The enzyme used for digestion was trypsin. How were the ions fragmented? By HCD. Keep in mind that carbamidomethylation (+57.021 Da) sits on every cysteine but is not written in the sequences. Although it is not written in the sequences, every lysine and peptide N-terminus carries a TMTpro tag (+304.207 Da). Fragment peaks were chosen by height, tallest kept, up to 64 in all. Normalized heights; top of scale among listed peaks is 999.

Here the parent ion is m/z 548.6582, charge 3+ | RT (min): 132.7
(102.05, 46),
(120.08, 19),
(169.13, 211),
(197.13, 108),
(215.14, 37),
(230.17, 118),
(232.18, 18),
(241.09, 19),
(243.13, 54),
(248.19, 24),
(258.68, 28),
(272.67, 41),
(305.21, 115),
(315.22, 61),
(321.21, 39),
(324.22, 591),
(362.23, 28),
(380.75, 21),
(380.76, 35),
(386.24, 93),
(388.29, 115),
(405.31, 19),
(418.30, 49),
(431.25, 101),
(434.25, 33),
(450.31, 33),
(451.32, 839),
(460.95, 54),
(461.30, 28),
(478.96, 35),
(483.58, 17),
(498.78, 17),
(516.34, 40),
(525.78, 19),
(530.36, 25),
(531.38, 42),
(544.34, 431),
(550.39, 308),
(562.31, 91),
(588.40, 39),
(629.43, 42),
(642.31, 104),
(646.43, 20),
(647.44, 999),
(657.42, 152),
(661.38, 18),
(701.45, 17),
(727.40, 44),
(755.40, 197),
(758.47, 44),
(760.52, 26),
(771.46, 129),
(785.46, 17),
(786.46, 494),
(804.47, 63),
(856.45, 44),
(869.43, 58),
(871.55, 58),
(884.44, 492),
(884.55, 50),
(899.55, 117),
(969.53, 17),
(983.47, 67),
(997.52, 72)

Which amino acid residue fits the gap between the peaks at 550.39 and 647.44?
Taking the difference yields 97.05, in agreement with proline (P), residue mass 97.05.

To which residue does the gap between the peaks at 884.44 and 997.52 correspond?
Peak-to-peak difference 113.08; matches leucine or isoleucine (L/I), residue mass 113.08.

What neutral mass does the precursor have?
The value is 1642.953 Da, the product of (m/z − 1.00728) and 3.

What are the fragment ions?
  451.32 y1 +K
  550.39 y2 +V
  647.44 y3 +P
  324.22 y3(2+)
  760.52 y4 +L
  380.76 y4(2+)
  418.30 b1 +L
  884.44 b5
  997.52 b6 +L
  629.43 y3-H2O
  786.46 b5-H3PO4
  899.55 b6-H3PO4
  856.45 a5
  969.53 a6
  169.13 internal PV-CO
  197.13 internal PV
  102.05 imm. E
  305.21 tag ion

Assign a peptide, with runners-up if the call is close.
LEAVS[Phospho]LPVK
Posterior probability: 0.98

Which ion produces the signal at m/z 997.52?
The peak at m/z 997.52 is assigned to b6, which represents the first 6 residues (LEAVSL), charge 1+.

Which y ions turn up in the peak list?
y1, y2, y3 and y4.